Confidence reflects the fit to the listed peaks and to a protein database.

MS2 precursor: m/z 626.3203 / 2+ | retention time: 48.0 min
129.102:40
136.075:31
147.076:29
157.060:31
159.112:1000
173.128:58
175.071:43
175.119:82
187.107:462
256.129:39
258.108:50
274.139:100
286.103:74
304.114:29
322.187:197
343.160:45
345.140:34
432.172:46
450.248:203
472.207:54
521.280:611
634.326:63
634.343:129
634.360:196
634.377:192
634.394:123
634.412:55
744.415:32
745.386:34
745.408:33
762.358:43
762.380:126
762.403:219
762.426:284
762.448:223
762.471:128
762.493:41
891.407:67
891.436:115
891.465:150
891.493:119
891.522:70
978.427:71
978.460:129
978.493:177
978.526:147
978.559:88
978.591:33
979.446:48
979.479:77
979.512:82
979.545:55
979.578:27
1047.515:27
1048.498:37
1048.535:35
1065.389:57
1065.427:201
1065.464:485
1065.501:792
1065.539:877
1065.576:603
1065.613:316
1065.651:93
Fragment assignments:
y1+ +R 175.119
y2+ +F 322.187
y3+ +Q 450.248
y4+ +A 521.280
y5+ +L 634.360
y6+ +Q 762.426
y7+ +E 891.465
y8+ +S 978.493
y9+ +S 1065.539
b2+ +SV 187.107
b3+ +S 274.139
y6-NH3+ 745.408
y9-H2O+ 1047.515
y9-NH3+ 1048.498
b3-H2O+ 256.129
b4-H2O+ 343.160
b5-H2O+ 472.207
a2+ 159.112
internal SS-CO 147.076
internal SS-H2O 157.060
internal SS 175.071
internal EQ 258.108
internal SSE-H2O 286.103
internal SSE 304.114
internal SEQ 345.140
internal SSEQ 432.172
Candidate: SVSSEQLAQFR (very strong)
Modifications: none
Molecular formula: C53H86N16O19
Theoretical neutral mass: 1250.6255 Da
Precursor error: +0.4 ppm
Share of listed intensity explained: 48%
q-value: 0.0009
Source protein: Carbonic anhydrase 1 (CA1, P00915)
Residues: 218-228
Observed mass: 1250.626 Da
Peptide ends: one end was not made by the enzyme
Stretches of unproven order: S1-V2

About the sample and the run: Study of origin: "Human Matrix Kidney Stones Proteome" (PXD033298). The sample comes from Homo sapiens. Digestion: trypsin. The data come from Orbitrap Fusion.